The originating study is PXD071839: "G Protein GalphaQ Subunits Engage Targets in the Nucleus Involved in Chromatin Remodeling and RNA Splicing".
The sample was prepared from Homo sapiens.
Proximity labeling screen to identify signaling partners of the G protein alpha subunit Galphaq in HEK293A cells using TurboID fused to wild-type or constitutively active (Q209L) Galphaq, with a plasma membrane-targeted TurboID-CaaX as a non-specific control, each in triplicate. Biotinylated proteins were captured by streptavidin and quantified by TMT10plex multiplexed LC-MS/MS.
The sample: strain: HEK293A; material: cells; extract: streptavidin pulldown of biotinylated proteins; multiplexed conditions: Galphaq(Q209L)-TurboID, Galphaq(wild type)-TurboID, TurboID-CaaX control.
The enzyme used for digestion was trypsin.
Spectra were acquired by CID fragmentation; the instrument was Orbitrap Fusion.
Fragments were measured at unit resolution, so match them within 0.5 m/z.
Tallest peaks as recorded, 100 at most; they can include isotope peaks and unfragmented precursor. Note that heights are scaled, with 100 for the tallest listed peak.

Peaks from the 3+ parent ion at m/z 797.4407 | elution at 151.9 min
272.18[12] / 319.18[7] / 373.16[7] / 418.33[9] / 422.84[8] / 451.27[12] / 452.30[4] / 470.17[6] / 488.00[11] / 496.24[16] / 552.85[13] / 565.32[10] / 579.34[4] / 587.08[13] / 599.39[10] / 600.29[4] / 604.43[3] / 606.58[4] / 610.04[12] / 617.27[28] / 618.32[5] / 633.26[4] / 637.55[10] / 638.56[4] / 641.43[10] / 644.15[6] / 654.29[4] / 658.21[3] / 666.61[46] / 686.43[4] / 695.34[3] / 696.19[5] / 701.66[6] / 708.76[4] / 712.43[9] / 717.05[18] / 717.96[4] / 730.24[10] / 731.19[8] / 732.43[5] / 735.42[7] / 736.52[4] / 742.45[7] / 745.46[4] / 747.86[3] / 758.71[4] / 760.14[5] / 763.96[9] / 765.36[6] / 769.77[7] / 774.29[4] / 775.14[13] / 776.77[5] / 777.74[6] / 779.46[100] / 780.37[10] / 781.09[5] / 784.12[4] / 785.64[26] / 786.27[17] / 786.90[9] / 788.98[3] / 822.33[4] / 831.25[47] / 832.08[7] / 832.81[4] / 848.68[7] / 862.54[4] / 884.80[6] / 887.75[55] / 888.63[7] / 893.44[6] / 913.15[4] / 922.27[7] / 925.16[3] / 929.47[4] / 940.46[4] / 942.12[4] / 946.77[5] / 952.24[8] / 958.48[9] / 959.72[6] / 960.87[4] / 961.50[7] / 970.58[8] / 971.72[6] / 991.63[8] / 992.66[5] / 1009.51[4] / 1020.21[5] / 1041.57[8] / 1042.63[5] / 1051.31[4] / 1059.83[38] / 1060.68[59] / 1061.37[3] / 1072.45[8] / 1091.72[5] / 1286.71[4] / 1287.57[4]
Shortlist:
#1 (+304.21)-IFPSLELNITDLLEDTPR (confidence 0.99)
PTMs: a TMTpro tag on the N-terminus
Formula: C102[13C]7H177N23[15N]2O34
Precursor mass error: -2.6 ppm
Organism: Homo sapiens
Neutral mass: 2389.300 Da
Peak assignments: {"887.75": "b13^2", "831.25": "b12^2", "666.61": "b9^2", "1059.83": "b16^2 or y9", "617.27": "y5", "717.05": "b10^2", "496.24": "b6^2", "587.08": "y10^2", "552.85": "b7^2", "272.18": "y2", "610.04": "b8^2", "488.00": "y4", "599.39": "y5-H2O", "565.32": "b2", "730.24": "y6", "418.33": "b1", "712.43": "y6-H2O", "958.48": "y8", "952.24": "b14^2", "991.63": "b6", "373.16": "y3", "470.17": "y4-H2O", "618.32": "y5+i", "992.66": "b6+i", "940.46": "y8-H2O", "1286.71": "y11", "862.54": "b5", "1287.57": "y11+i"}